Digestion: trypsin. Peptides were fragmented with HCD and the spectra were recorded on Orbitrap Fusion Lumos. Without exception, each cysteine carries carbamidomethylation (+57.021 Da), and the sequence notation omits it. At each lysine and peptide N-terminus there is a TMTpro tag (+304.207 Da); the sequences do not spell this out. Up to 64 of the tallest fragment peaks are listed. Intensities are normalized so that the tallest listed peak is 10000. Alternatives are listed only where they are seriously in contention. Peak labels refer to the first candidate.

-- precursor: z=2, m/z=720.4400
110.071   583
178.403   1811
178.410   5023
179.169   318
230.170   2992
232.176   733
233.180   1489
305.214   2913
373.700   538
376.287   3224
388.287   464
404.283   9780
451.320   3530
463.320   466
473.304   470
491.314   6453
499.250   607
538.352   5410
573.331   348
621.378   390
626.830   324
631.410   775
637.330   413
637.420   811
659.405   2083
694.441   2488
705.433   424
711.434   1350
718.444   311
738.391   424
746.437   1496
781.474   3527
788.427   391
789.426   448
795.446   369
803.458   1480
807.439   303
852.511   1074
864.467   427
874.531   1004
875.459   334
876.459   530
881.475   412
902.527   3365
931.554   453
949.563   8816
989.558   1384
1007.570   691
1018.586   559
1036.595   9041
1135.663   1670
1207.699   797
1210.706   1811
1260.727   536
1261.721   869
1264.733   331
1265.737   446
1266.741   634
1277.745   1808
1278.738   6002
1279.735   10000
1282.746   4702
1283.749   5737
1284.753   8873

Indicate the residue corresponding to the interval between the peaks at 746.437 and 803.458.
The residue matching the gap of 57.021 is glycine (G), residue mass 57.021.

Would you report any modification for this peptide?
None.

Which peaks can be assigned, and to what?
451.32 [y1 +K], 538.35 [y2 +S], 637.42 [y3 +V], 694.44 [y4 +G], 781.47 [y5 +S], 852.51 [y6 +A], 949.56 [y7 +P], 1036.60 [y8 +S], 404.28 [b1 +V], 491.31 [b2 +S], 659.41 [b4 +PA], 746.44 [b5 +S], 803.46 [b6 +G], 902.53 [b7 +V], 989.56 [b8 +S], 931.55 [y7-H2O], 1018.59 [y8-H2O], 473.30 [b2-H2O], 376.29 [a1], 463.32 [a2], 631.41 [a4], 718.44 [a5], 874.53 [a7], 711.43 [precursor-H2O^2], 499.25 [int PASGVS], 305.21 [tag ion]

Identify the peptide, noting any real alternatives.
1) VSPASGVSK (99%)

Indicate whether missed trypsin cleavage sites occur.
No.

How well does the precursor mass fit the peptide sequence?
The computed m/z is 720.4393; the error is therefore +1.0 ppm.

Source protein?
Transcription termination factor 2 (TTF2, Q9UNY4), residues 395 to 403.